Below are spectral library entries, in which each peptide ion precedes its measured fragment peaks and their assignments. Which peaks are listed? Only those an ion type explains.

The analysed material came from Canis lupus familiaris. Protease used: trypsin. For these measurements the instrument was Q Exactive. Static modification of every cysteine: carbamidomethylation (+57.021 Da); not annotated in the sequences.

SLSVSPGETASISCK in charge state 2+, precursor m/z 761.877
BEGIN PEAKS
159.113,27 (int SV-CO);
173.129,100 (a2);
187.108,37 (int SV);
201.123,61 (b2);
256.129,6 (int SVS-H2O);
270.145,82 (b3-H2O);
274.140,11 (int SVS);
284.123,24 (int PGE);
288.156,41 (b3);
369.213,21 (b4-H2O);
394.175,26 (y3);
507.256,5 (y4);
525.246,30 (y10++);
543.242,7 (int PGETAS);
568.764,10 (y11++);
594.287,26 (y5);
665.332,8 (y6);
766.373,17 (y7);
952.435,21 (y9);
1031.465,6 (y10-H2O);
1049.500,72 (y10);
1136.529,45 (y11)
END PEAKS
How sure: 0.99